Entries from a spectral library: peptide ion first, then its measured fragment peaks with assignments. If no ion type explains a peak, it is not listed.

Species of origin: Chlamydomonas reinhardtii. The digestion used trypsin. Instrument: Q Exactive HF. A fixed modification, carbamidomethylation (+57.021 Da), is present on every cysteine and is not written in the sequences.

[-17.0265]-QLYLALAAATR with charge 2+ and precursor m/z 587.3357
136.0758:120 (immonium Y)
175.1192:70 (y1)
185.1288:28 (internal LA)
388.1825:196 (b3)
489.2777:431 (y5)
501.2699:168 (b4)
602.3630:527 (y6)
673.3965:1000 (y7)
786.4799:311 (y8)
How sure: 0.99

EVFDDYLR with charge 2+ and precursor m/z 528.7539
120.0809:166 (immonium F)
136.0756:18 (immonium Y)
175.1188:71 (y1)
201.1232:153 (a2)
211.1079:16 (b2-H2O)
229.1177:22 (b2)
235.1078:17 (internal FD-CO)
263.1019:27 (internal FD)
271.1772:18 (y2-NH3)
378.1288:54 (internal FDD)
394.1259:13 (internal DDY)
451.2657:300 (y3)
541.1922:29 (internal FDDY)
566.2927:469 (y4)
663.3081:78 (y5-H2O)
681.3203:728 (y5)
828.3877:1000 (y6)
How sure: 0.99